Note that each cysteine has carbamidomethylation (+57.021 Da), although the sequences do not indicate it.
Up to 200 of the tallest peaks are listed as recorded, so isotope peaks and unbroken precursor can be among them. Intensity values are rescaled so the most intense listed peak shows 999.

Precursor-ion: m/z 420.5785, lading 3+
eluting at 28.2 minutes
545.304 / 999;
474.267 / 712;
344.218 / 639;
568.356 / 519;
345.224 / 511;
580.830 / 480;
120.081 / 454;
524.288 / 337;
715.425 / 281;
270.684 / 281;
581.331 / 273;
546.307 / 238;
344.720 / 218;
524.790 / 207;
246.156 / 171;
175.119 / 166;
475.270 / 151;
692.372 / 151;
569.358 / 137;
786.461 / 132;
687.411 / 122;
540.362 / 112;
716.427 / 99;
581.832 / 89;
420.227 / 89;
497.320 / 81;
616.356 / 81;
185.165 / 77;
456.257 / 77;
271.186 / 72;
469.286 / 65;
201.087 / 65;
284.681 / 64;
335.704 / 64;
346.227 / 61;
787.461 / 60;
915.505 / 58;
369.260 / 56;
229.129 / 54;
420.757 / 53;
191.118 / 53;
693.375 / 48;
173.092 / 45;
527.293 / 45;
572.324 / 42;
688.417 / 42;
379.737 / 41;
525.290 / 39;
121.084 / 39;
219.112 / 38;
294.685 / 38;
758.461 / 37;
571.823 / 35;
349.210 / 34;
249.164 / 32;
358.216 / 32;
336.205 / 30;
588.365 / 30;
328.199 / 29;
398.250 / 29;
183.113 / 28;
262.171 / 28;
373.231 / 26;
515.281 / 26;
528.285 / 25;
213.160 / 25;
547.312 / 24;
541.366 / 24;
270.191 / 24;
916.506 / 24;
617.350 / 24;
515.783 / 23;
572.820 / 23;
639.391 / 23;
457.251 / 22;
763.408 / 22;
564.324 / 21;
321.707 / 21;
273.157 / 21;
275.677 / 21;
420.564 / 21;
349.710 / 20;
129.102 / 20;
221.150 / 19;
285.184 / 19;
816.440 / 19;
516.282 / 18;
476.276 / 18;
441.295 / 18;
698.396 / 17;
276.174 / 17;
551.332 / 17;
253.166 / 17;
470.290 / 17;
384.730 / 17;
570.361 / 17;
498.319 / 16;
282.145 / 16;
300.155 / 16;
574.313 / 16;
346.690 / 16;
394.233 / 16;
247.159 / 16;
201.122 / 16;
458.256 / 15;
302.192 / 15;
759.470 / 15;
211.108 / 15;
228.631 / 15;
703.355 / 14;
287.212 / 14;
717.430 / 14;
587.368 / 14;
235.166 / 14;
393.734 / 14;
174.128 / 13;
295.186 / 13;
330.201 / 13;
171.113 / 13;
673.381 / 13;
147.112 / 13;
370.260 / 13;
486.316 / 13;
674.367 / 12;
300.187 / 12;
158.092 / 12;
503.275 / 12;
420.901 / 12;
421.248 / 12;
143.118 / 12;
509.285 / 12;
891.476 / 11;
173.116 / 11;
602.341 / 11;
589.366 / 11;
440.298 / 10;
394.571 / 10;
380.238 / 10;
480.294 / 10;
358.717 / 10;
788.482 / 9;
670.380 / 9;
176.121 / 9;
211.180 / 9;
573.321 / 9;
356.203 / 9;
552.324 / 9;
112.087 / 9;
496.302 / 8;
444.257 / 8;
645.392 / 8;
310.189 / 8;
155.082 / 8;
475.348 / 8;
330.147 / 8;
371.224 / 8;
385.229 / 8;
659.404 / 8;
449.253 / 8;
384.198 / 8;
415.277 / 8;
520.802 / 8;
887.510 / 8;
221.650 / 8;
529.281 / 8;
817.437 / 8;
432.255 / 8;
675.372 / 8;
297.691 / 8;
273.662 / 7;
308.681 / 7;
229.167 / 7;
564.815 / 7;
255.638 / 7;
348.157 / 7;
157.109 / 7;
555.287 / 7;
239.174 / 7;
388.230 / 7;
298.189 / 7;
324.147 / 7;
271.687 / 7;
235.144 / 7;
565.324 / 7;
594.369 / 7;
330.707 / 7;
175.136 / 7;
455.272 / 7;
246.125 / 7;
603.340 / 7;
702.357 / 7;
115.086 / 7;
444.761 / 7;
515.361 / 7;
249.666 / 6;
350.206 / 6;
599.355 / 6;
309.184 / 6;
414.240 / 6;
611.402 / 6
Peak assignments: 545.304: y5, 474.267: y4, 568.356: b5, 580.830: y10++, 120.081: imm F, 524.288: y9++, 715.425: b6, 581.331: y10++ M+1, 546.307: y5 M+1, 524.790: y9++ M+1, 246.156: y2, 175.119: y1, 475.270: y4 M+1, 692.372: y6, 569.358: b5 M+1, 786.461: b7, 540.362: a5, 716.427: b6 M+1, 581.832: y10++ M+2, 497.320: b4, 185.165: a2, 456.257: y4-H2O, 469.286: internal-LRQA, 201.087: internal-AE, 284.681: b5++, 787.461: b7 M+1, 915.505: b8, 369.260: b3, 229.129: y2-NH3, 191.118: internal-AF-CO, 693.375: y6 M+1, 173.092: internal-AE-CO, 527.293: y5-H2O, 572.324: y10-H2O++ M+1, 525.290: y9++ M+2, 121.084: imm F M+1, 219.112: internal-AF, 571.823: y10-H2O++, 349.210: b6-H2O++, 249.164: b4++, 358.216: b6++, 328.199: y3-NH3, 398.250: internal-LRQ, 515.281: y9-H2O++, 213.160: b2, 547.312: y5 M+2, 541.366: a5 M+1, 270.191: internal-LR, 916.506: b8 M+1, 515.783: y9-H2O++ M+1, 763.408: y7, 273.157: y5++, 275.677: b5-H2O++, 349.710: b6-H2O++ M+1, 285.184: b5++ M+1, 516.282: y9-H2O++ M+2, 476.276: y4 M+2, 698.396: b6-NH3, 551.332: b5-NH3, 470.290: internal-LRQA M+1, 384.730: b7-H2O++, 570.361: b5 M+2, 498.319: b4 M+1, 282.145: internal-AEV-H2O, 300.155: internal-AEV, 346.690: y6++, 247.159: y2 M+1, 228.631: y4-H2O++, 717.430: b6 M+2, 393.734: b7++, 171.113: internal-VA, 370.260: b3 M+1, 674.367: y6-H2O, 158.092: y1-NH3, 503.275: internal-RQAF, 143.118: internal-VA-CO, 891.476: y8, 173.116: y3++, 480.294: b4-NH3, 358.717: b6++ M+1, 176.121: y1 M+1, 356.203: internal-RQA, 112.087: imm R-NH3, 330.147: internal-FAE-H2O, 385.229: b7-H2O++ M+1, 449.253: b8-H2O++, 887.510: a8, 675.372: y6-H2O M+1, 348.157: internal-FAE, 157.109: y1-H2O, 249.666: b4++ M+1
Hits:
1) VLRQAFAEVAR, almost certain, 99%
Mass error: -0.7 ppm
Observed mass: 1258.714 Da

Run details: Experimental condition: run type: standard. Precursors were fragmented using HCD. Sample: chemically synthesised peptides.